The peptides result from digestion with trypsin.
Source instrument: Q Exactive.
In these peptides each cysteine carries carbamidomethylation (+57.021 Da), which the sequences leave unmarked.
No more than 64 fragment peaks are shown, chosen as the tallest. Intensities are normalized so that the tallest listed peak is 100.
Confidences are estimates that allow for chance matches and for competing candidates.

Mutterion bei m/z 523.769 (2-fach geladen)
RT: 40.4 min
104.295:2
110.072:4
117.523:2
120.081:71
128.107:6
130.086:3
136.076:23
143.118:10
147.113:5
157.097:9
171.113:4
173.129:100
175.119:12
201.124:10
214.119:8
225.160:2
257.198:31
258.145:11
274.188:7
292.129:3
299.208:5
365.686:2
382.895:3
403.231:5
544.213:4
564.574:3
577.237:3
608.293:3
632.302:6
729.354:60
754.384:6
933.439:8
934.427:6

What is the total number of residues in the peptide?
The peptide has 9 residues.

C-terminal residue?
Arginine (R).

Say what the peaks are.
175.119: y1 +R; 274.188: y2 +V; 403.231: y3 +E; 632.302: y5 +ND; 729.354: y6 +P; 933.439: y8 +GF; 171.113: b2 +LG; 143.118: a2; 120.081: imm(F)

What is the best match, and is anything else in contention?
LGFPNDEVR
Assignment confidence: confident